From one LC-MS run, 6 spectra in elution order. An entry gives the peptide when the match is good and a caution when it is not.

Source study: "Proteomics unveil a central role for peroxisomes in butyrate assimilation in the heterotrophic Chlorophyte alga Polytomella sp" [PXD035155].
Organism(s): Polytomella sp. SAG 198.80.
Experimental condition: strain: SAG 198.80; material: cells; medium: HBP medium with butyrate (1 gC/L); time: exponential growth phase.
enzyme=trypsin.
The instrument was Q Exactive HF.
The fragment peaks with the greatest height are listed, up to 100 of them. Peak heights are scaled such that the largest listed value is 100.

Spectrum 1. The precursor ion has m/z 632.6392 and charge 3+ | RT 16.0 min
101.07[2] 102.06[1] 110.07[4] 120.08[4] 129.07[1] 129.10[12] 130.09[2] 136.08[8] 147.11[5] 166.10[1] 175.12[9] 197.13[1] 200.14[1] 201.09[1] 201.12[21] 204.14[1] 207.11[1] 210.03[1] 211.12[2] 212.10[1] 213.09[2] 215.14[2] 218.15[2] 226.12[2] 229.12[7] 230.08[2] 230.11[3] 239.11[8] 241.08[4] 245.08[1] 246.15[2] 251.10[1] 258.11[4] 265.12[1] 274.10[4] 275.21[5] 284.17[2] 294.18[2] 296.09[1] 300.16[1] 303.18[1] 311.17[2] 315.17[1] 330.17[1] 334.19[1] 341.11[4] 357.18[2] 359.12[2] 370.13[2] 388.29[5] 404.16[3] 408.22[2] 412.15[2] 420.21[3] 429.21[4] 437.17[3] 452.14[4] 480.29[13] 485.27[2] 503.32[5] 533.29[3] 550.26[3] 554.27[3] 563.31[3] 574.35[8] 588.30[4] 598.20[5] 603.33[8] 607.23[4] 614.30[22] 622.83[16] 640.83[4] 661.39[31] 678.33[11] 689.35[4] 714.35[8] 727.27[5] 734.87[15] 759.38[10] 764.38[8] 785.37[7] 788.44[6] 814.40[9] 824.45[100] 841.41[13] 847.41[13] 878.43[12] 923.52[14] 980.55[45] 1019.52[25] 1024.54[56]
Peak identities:
- y(1), 147.11
- y(2), 275.21
- y(3), 388.29
- y(4), 503.32
- y(5), 574.35
- y(6), 661.39
- y(7), 824.45
- y(8), 923.52
- y(9), 980.55
- y(13)++, 640.83
- b(2), 229.12
- b(3), 357.18
- y(1)-H2O, 129.10
- y(1)-NH3, 130.09
- a(2), 201.12
- internal-N(+0.98)GG, 230.08
- internal-SAD, 274.10
- internal-ADL, 300.16
- internal-EN(+0.98)GG, 359.12
- internal-YSAD, 437.17
- Q immonium, 101.07
- E immonium, 102.06
- Y immonium, 136.08
First choice: DLQEEN(+0.98)GGAGVYSADLKK via the M+1 peak
Confidence in the match: 90%
Molecular formula: C80H127N21O32; Order not fixed by the main ion series: D1-L2, N6-A9

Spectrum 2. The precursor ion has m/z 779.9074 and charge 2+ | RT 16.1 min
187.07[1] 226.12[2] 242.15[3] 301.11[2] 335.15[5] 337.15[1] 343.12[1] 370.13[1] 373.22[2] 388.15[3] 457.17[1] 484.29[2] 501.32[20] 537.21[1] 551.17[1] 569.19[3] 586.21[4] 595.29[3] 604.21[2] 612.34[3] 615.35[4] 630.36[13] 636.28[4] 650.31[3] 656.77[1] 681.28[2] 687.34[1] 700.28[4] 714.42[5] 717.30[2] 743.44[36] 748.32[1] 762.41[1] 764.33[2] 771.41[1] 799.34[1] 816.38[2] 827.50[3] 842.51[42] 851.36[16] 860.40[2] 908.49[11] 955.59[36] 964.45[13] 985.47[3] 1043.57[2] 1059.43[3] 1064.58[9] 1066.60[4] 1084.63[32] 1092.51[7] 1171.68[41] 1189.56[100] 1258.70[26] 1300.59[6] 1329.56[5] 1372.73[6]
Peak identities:
- y(4), 501.32
- y(5), 630.36
- y(6), 743.44
- y(7), 842.51
- y(8), 955.59
- y(9), 1084.63
- y(10), 1171.68
- y(11), 1258.70
- y(12), 1372.73
- b(2), 187.07
- b(3), 301.11
- b(4), 388.15
- b(6), 604.21
- b(7), 717.30
- b(8), 816.38
- y(4)-NH3, 484.29
- y(5)-H2O, 612.34
- b(4)-H2O, 370.13
- b(5)-H2O, 457.17
- b(6)-H2O, 586.21
- b(7)-NH3, 700.28
- b(8)-NH3, 799.34
First choice: DANSSELVLEPTRK
Confidence in the match: 99%
Molecular formula: C65H111N19O25; Order not fixed by the main ion series: D1-A2, P11-K14

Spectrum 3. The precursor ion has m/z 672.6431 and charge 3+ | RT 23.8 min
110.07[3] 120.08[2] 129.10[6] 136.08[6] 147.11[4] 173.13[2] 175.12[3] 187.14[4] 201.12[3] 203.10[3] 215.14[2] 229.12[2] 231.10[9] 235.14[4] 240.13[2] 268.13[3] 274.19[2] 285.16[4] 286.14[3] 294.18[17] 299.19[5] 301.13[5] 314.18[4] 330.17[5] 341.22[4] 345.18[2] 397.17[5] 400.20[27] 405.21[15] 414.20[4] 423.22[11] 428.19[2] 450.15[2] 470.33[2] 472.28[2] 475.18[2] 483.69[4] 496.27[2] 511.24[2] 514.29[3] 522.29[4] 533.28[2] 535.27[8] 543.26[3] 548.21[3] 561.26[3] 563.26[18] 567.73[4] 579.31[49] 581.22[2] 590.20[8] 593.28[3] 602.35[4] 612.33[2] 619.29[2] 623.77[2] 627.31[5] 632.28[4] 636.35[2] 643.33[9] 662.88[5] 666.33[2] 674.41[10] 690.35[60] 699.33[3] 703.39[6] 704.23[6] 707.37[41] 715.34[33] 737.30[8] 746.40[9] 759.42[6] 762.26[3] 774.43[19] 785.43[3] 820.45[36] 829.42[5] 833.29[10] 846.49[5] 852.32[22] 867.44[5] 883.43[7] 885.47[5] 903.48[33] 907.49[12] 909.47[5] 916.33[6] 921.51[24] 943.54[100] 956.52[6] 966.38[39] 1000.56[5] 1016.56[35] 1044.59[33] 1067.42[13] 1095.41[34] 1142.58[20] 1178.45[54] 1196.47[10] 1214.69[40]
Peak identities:
- y(1), 147.11
- y(2), 294.18
- y(3), 423.22
- y(4), 522.29
- y(5), 579.31
- y(6), 707.37
- y(7), 820.45
- y(8), 921.51
- b(3), 400.20
- b(4), 563.26
- b(5), 737.30
- b(6), 852.32
- b(7), 966.38
- b(7)++, 483.69
- b(8), 1095.41
- b(8)++, 548.21
- b(9), 1196.47
- y(1)-H2O, 129.10
- y(3)-H2O, 405.21
- y(6)-NH3, 690.35
- y(6)-H2O++, 345.18
- b(7)-NH3++, 475.18
- b(9)-H2O, 1178.45
- a(2), 235.14
- a(4), 535.27
- a(8), 1067.42
- internal-TI-CO, 187.14
- internal-VE-CO, 201.12
- internal-ET-CO, 203.10
- internal-TI, 215.14
- internal-VE, 229.12
- internal-ET, 231.10
- internal-GVE-H2O, 268.13
- internal-QGV, 285.16
- internal-GVE, 286.14
- internal-HY, 301.13
- internal-QGVE, 414.20
- internal-HYC(+71.04)D, 590.20
- H immonium, 110.07
- F immonium, 120.08
- Y immonium, 136.08
First choice: YVHYC(+71.04)DNETIQGVEFK
Confidence in the match: 90%
Molecular formula: C90H130N22O29S; Order not fixed by the main ion series: Y1-H3

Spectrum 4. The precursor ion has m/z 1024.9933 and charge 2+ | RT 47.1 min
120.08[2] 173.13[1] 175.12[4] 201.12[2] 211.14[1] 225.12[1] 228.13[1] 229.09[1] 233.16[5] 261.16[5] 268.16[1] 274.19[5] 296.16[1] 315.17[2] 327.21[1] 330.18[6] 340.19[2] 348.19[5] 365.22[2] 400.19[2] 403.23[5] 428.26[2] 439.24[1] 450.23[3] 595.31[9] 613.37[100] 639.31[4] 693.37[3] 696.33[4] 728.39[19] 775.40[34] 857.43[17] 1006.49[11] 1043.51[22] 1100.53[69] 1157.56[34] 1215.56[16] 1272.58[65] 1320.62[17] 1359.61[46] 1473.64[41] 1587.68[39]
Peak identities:
- y(1), 175.12
- y(2), 274.19
- y(3), 403.23
- y(5), 613.37
- y(6), 728.39
- y(7), 857.43
- y(8), 1043.51
- y(9), 1100.53
- y(10), 1215.56
- y(11), 1272.58
- y(12), 1359.61
- y(13), 1473.64
- y(14), 1587.68
- b(2), 261.16
- b(3), 348.19
- b(3)-H2O, 330.18
- a(2), 233.16
- internal-LS-CO, 173.13
- internal-LS, 201.12
- internal-PI, 211.14
- internal-LN, 228.13
- internal-NN, 229.09
- internal-SLN, 315.17
- internal-PIE, 340.19
- F immonium, 120.08
First choice: FLSLNNSGN(+0.98)GWEDPIEVR via the M+1 peak
Confidence in the match: 90%
Molecular formula: C90H134N24O31; Order not fixed by the main ion series: F1-L2, P14-I15

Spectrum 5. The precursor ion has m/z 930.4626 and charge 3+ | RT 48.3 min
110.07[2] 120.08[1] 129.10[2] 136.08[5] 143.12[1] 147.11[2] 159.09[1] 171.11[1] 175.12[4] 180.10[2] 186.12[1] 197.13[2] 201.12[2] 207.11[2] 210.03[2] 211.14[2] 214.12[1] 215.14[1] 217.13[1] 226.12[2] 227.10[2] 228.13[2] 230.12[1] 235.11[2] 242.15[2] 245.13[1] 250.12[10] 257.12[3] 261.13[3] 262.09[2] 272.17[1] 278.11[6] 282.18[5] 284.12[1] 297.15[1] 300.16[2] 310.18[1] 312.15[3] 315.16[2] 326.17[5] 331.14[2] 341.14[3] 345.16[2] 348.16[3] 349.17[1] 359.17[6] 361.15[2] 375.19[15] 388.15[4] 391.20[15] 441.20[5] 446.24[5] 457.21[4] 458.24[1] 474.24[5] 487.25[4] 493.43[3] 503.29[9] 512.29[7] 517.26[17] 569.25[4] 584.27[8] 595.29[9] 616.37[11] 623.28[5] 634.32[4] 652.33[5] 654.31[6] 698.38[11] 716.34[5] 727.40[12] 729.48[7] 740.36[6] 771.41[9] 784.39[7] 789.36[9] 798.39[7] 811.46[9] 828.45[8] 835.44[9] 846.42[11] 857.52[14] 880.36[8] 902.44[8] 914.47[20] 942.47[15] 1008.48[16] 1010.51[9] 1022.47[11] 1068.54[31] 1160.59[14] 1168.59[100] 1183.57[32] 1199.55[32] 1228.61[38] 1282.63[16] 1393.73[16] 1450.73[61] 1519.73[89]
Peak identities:
- y(1), 147.11
- y(3), 349.17
- y(5), 517.26
- y(7), 727.40
- y(8), 828.45
- y(9), 942.47
- y(11), 1168.59
- y(22)++, 1228.61
- b(11)++, 654.31
- y(1)-H2O, 129.10
- b(18)-H2O++, 1022.47
- internal-LPA, 282.18
- internal-PEN, 341.14
- internal-DFK, 391.20
- internal-PENTPL, 652.33
- F immonium, 120.08
First choice: AC(+57.02)TQEDFKDVISLLPENTPLPASDK via the M+1 peak
Confidence in the match: 45%

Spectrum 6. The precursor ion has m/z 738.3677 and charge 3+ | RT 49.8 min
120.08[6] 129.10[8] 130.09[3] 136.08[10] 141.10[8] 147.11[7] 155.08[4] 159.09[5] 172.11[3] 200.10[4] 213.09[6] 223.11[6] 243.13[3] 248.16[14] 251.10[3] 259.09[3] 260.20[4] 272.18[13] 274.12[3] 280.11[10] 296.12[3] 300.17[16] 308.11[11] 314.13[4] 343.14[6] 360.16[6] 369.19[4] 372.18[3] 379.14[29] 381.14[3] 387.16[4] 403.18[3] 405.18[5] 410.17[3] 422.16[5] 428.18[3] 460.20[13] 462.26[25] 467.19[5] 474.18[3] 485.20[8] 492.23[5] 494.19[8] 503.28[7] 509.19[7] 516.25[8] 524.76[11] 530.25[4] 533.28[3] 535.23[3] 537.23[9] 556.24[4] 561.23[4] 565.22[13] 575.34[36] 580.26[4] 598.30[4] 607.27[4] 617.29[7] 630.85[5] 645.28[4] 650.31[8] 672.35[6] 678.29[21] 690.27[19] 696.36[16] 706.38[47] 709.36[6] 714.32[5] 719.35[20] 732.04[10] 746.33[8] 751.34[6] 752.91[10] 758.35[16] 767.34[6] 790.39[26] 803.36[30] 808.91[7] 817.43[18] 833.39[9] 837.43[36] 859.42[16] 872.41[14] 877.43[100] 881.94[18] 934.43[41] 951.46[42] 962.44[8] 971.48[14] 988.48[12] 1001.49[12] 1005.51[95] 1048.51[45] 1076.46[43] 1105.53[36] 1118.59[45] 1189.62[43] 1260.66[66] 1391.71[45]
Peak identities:
- y(1), 147.11
- y(2), 260.20
- y(4), 503.28
- y(6), 719.35
- y(7), 790.39
- y(8), 877.43
- y(9), 1005.51
- y(10), 1118.59
- y(12), 1260.66
- y(12)++, 630.85
- y(13), 1391.71
- y(13)++, 696.36
- y(14)++, 752.91
- y(15)++, 817.43
- y(16)++, 881.94
- b(2), 200.10
- y(1)-H2O, 129.10
- y(1)-NH3, 130.09
- y(8)-H2O, 859.42
- y(9)-NH3, 988.48
- y(15)-NH3++, 808.91
- b(5)-H2O, 561.23
- b(6)-H2O, 690.27
- b(7)-H2O, 803.36
- b(10)-H2O, 1076.46
- a(2), 172.11
- p-H2O+++, 732.04
- internal-SY-CO, 223.11
- internal-EI, 243.13
- internal-SY, 251.10
- internal-EE, 259.09
- internal-MAA, 274.12
- internal-EEI, 372.18
- internal-YEE, 422.16
- internal-SYEE, 509.19
- Y immonium, 136.08
First choice: QASYEEIMAALKSASENELK via the M+1 peak
Confidence in the match: 99%
Molecular formula: C94H154N24O35S; Order not fixed by the main ion series: Q1-A2, S3-Y4, S15-E16, N17-E18